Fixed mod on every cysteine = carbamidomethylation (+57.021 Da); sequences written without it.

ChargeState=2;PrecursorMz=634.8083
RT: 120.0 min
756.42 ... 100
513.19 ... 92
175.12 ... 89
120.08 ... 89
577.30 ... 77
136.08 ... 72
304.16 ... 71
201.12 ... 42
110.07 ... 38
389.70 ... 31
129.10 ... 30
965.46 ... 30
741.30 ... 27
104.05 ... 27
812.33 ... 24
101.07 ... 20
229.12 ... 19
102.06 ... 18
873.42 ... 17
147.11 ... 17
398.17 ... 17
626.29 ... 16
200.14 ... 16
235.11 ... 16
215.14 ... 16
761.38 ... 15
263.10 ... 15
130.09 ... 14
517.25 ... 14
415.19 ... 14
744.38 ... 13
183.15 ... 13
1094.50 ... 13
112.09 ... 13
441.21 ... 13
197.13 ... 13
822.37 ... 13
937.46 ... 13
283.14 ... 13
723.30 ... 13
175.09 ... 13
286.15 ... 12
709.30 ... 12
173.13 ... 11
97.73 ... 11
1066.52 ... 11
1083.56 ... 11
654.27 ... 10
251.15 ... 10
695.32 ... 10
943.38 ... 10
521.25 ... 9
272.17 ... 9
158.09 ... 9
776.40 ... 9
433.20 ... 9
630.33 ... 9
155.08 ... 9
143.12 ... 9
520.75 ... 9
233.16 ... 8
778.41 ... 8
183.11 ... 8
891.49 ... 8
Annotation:
immonium E 102.06
immonium R-NH3 112.09
immonium F 120.08
y1-NH3 158.09
y1 175.12
a2 201.12
b2 229.12
y2-H2O 286.15
y2 304.16
int LFD(+21.98) 398.17
y3-H2O 415.19
y3 433.20
b4 513.19
y8 2+ 520.75
y8 2+ iso1 521.25
y9 2+ 577.30
p-NH3 2+ 626.29
y6 756.42
a8 937.46
b8 965.46
b9 1094.50
Proposed sequence: DLFDPIIEER, carrying a sodium ion in place of a proton (+21.982 Da) at an undetermined site - strong, 90%
Protein: Creatine kinase B-type (Ckb, Q04447)

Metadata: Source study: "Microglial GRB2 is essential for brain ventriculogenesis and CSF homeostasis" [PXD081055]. The sample under study is from Mus musculus. Conditions of this sample: material: whole brain; genotype: wild type (Grb2 fl/fl control). The sample was digested using trypsin. Instrument = Q Exactive Plus; fragmentation = HCD.